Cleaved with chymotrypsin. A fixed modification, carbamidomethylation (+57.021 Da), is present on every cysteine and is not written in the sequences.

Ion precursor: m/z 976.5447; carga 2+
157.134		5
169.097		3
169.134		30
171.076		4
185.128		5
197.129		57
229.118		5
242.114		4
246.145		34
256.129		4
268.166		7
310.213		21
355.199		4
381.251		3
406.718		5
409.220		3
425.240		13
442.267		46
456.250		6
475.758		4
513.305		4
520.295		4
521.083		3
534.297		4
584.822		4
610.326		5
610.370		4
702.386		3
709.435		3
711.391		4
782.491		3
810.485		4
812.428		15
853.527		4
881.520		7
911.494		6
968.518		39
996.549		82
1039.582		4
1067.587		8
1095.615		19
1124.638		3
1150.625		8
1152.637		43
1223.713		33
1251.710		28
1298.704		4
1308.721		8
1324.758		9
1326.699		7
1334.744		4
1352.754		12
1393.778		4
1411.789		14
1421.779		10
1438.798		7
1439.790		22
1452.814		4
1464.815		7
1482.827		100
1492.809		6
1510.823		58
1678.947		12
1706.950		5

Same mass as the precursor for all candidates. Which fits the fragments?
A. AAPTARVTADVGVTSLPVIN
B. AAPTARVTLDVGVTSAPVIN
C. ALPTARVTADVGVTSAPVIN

It is C, ALPTARVTADVGVTSAPVIN. Matched b and y ions stand at 4 for A, 12 for B and 16 for C.

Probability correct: 0.99
Annotated peaks:
y2	246.145
y4	442.267
y5	513.305
b2	185.128
b6	610.370
b7	709.435
b8	810.485
b9	881.520
b10	996.549
b11	1095.615
b12	1152.637
b13	1251.710
b14	1352.754
b15	1439.790
b16	1510.823
b18	1706.950
y2-17	229.118
y4-17	425.240
b14-18	1334.744
b15-18	1421.779
b15-18^2	711.391
b16-18	1492.809
a2	157.134
a8	782.491
a9	853.527
a12	1124.638
a13	1223.713
a14	1324.758
a15	1411.789
a16	1482.827
a18	1678.947
AP internal	169.097
PV-28 internal	169.134
PV internal	197.129
SAP internal	256.129
APV internal	268.166
PVI internal	310.213
SAPV internal	355.199
APVI internal	381.251